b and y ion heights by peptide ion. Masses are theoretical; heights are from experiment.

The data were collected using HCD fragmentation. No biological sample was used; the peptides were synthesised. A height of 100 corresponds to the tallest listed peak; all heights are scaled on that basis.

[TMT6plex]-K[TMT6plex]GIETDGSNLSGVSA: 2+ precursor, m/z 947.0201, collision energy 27
177.087	6	y2
276.155	1	y3
420.209	3	y5
533.293	2	y6
580.340	1	b7²⁺
587.428	4	b1
623.856	4	b8²⁺
680.877	30	b9²⁺
737.419	44	b10²⁺
757.534	3	b3
780.935	39	b11²⁺
791.389	3	y9
809.446	83	b12²⁺
858.980	100	b13²⁺
886.576	5	b4
902.496	36	b14²⁺
987.624	2	b5
1102.651	11	b6
1159.672	1	b7
1246.704	2	b8
1360.747	4	b9
1473.831	3	b10

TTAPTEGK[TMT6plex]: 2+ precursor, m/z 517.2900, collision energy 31
203.103	4	b2
274.140	1	b3
332.197	4	y4²⁺
376.276	3	y1
380.724	100	y5²⁺
416.242	22	y6²⁺
433.297	27	y2
562.340	27	y3
663.387	24	y4
760.440	38	y5
831.477	7	y6

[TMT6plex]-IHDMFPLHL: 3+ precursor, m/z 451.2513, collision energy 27
132.102	7	y1
240.152	5	y4²⁺
240.660	34	b2²⁺
269.161	38	y2
298.174	100	b3²⁺
313.687	2	y5²⁺
343.254	16	b1
363.694	41	b4²⁺
382.245	4	y3
436.720	3	y7²⁺
437.228	48	b5²⁺
479.298	41	y4
480.313	22	b2
485.755	27	b6²⁺
505.250	2	y8²⁺
542.297	16	b7²⁺
595.340	25	b3
626.366	26	y5
726.381	16	b4
757.407	7	y6
872.433	9	y7
873.449	25	b5
1083.586	3	b7

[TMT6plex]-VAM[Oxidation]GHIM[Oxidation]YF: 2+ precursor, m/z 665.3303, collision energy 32
166.086	3	y1
329.150	11	y2
329.239	8	b1
371.199	100	b5²⁺
400.276	7	b2
427.741	56	b6²⁺
476.185	15	y3
501.259	87	b7²⁺
547.311	8	b3
582.791	11	b8²⁺
589.269	2	y4
604.333	18	b4
726.328	2	y5
741.392	48	b5
783.349	2	y6
854.476	16	b6

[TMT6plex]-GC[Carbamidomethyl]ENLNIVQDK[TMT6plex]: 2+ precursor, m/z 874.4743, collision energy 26
376.276	100	y1
491.303	20	y2
576.265	10	b3
619.361	20	y3
718.430	20	y4
803.392	20	b5
831.514	20	y5
917.435	20	b6
945.557	20	y6
1030.519	30	b7
1129.587	20	b8
1172.684	10	y8
1372.673	50	b10

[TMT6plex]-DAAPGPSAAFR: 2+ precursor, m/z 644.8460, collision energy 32
175.119	29	y1
345.197	42	b1
416.234	46	b2
487.271	100	b3
641.346	29	b5
648.346	8	y6
705.368	8	y7
802.421	83	y8
825.430	8	b7
873.458	25	y9
896.468	12	b8
944.495	54	y10
967.505	17	b9
1114.573	8	b10

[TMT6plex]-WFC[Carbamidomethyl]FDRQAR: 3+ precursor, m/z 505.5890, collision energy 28
175.119	28	y1
246.156	8	y2
265.662	100	y4²⁺
323.175	3	y5²⁺
374.215	12	y3
416.250	13	b1
530.316	4	y4
550.259	15	y8²⁺
563.318	38	b2
571.276	24	b6²⁺
635.305	16	b7²⁺
670.824	43	b8²⁺
723.349	26	b3
870.417	4	b4
985.444	26	b5

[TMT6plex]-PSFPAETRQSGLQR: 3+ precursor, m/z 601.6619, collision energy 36
175.119	41	y1
303.178	3	y2
414.255	12	b2
416.262	2	y3
422.741	2	y7²⁺
473.265	100	y8²⁺
558.306	9	b8²⁺
560.315	16	y5
561.323	48	b3
573.305	1	y10²⁺
621.831	11	y11²⁺
622.335	10	b9²⁺
658.376	2	b4
665.851	3	b10²⁺
688.374	19	y6
694.362	20	b11²⁺
695.365	9	y12²⁺
729.413	18	b5
738.881	7	y13²⁺
750.904	21	b12²⁺
814.933	31	b13²⁺
858.456	36	b6
945.522	2	y8
959.504	3	b7
1242.655	2	y11
1243.663	1	b9

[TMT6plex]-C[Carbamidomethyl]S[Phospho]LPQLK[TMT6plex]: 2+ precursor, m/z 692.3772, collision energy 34
357.739	4	y4²⁺
376.276	54	y1
390.201	51	b1
489.360	26	y2
557.199	8	b2
617.418	8	y3
670.283	2	b3
714.471	100	y4
827.555	22	y5
994.554	1	y6
1008.479	2	b6

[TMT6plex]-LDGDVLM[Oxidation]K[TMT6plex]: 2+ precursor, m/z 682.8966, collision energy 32
343.254	40	b1
376.276	41	y1
458.281	95	b2
515.303	8	b3
523.311	9	y2
630.330	100	b4
636.395	12	y3
729.398	35	b5
735.464	25	y4
842.482	35	b6
907.512	28	y6
989.518	8	b7
1022.539	16	y7